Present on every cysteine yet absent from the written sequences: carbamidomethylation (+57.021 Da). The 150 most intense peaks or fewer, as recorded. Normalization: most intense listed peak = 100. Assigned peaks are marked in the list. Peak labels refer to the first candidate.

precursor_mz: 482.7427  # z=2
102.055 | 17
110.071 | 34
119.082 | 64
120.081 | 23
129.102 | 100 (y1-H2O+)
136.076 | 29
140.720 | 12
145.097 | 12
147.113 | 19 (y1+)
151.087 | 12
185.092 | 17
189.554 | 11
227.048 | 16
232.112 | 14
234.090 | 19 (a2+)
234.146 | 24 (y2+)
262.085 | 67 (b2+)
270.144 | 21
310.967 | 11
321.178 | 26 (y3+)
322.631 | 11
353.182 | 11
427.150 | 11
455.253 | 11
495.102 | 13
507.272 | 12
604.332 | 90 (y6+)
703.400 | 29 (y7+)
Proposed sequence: TCVPSVSSK
Est. probability: 0.99
Chemical formula: C39H69N11O15S
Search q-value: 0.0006
Neutral mass: 963.471 Da

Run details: Enzyme: trypsin. Run on Orbitrap Exploris 240, fragmented with HCD.